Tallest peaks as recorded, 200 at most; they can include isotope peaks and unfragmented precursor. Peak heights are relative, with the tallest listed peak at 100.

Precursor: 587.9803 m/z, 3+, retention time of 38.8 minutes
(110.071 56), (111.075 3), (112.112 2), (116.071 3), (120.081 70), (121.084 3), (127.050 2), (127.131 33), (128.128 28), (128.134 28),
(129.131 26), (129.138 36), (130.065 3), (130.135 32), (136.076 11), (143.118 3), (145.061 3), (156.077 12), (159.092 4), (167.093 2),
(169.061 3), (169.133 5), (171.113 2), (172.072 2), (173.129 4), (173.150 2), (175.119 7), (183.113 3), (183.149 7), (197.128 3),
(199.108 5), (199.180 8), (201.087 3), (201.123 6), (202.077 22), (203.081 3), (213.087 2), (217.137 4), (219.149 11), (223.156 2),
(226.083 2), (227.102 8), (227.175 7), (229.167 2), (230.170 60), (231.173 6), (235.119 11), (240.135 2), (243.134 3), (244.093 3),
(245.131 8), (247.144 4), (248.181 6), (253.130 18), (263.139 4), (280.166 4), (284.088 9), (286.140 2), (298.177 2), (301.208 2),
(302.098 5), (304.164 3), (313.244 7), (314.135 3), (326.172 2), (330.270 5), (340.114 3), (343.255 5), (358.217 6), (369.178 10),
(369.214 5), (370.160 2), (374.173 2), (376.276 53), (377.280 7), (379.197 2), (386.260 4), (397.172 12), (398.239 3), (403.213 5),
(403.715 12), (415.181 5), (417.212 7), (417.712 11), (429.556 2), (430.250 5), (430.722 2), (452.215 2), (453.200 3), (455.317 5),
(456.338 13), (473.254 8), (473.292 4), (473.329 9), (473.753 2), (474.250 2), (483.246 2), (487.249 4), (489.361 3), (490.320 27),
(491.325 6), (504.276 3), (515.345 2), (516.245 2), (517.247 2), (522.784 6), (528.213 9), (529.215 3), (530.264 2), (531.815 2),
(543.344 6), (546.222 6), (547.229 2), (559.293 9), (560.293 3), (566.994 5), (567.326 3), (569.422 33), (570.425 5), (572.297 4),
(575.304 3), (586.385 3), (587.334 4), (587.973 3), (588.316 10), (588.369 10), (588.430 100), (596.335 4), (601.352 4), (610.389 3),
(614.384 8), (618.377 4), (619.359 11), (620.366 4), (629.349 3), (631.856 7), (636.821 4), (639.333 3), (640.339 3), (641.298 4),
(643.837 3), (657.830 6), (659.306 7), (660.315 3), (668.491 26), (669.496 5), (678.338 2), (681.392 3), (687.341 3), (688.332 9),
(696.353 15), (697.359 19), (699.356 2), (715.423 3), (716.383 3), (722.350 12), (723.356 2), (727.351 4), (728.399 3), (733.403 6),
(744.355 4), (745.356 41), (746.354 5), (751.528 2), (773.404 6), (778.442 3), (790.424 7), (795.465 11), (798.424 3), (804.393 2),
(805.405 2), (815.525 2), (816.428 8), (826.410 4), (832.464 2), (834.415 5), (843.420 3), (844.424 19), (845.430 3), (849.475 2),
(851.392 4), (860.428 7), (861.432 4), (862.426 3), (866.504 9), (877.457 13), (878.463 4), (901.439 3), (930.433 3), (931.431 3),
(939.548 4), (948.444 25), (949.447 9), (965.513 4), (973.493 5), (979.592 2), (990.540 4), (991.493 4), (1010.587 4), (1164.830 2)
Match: EGDLMLILSGNENK[TMT6plex] (confidence 99%)
PTMs: a TMT 6/10/11-plex tag on K14
Chemical formula: C72[13C]4H129N18[15N]O26S
Calculated mass: 1760.9181 Da
Mass error: +0.5 ppm
Bond coverage: 11 of 13
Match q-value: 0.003
Order not fixed by the main ion series: E1-D3
Interpreted peaks:
376.276 → y1+
490.320 → y2+
619.359 → y3+
733.403 → y4+
790.424 → y5+
877.457 → y6+
990.540 → y7+
302.098 → b3+
415.181 → b4+
546.222 → b5+
659.306 → b6+
473.292 → y2-NH3+
601.352 → y3-H2O+
716.383 → y4-NH3+
773.404 → y5-NH3+
860.428 → y6-NH3+
430.722 → y6-NH3++
169.061 → b2-H2O+
284.088 → b3-H2O+
397.172 → b4-H2O+
528.213 → b5-H2O+
641.298 → b6-H2O+
230.170 → whole tag
127.131 → reporter
128.128 → reporter
128.134 → reporter
129.131 → reporter
129.138 → reporter
130.135 → reporter
231.173 → whole tag iso1
377.280 → y1+ iso1
491.325 → y2+ iso1
529.215 → b5-H2O+ iso1
547.229 → b5+ iso1
620.366 → y3+ iso1
660.315 → b6+ iso1
861.432 → y6-NH3+ iso1
878.463 → y6+ iso1

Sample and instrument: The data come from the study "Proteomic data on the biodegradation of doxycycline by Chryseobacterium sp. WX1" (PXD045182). The sample was taken from Chryseobacterium sp. P567. Recorded for this sample: strain: WX1; material: cells; time: 24 h; medium: doxycycline degradation medium. The proteins were cleaved with trypsin. The fragmentation method was HCD, and the measurements were made on Orbitrap Exploris 480.